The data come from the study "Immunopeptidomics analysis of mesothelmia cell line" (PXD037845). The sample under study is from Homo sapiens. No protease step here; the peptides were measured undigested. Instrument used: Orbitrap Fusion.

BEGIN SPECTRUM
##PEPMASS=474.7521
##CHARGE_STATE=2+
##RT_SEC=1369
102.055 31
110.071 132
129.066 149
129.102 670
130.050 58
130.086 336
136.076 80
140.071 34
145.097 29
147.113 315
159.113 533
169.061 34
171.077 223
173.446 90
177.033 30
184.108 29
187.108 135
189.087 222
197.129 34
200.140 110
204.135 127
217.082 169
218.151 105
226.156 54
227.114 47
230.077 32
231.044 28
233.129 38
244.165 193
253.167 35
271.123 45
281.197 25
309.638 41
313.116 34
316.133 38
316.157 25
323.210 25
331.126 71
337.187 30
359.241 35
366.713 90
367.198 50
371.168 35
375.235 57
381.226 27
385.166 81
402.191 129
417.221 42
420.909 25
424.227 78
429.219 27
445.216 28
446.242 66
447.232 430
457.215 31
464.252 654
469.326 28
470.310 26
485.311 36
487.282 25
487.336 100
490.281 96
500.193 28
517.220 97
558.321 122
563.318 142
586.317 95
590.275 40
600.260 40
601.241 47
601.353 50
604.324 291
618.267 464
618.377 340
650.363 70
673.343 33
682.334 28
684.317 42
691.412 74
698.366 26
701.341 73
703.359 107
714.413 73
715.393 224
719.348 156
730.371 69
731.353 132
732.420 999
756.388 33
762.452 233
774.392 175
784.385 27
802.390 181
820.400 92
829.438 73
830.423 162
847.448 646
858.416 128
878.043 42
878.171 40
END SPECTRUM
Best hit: TDNMRIAK 99%
Elemental formula: C38H69N13O13S | Share of listed intensity explained: 52% | Backbone bonds with an ion: 7 of 7 | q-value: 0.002 | Organism: Homo sapiens | Precursor neutral mass: 947.490 Da | Order not fixed by the main ion series: none
Assigned peaks:
129.102	y1-H2O+
130.086	y1-NH3+
147.113	y1+
189.087	a2+
200.140	y2-H2O+
217.082	b2+
218.151	y2+
230.077	internal-DN
309.638	b5++
313.116	b3-H2O+
331.126	b3+
366.713	y6++
402.191	internal-NMR
424.227	y7++
469.326	y4-H2O+
470.310	y4-NH3+
487.336	y4+
517.220	internal-DNMR
590.275	a5+
600.260	b5-H2O+
601.241	b5-NH3+
601.353	y5-NH3+
618.267	b5+
618.377	y5+
703.359	a6+
715.393	y6-NH3+
731.353	b6+
732.420	y6+
774.392	a7+
784.385	b7-H2O+
802.390	b7+
829.438	y7-H2O+
830.423	y7-NH3+
847.448	y7+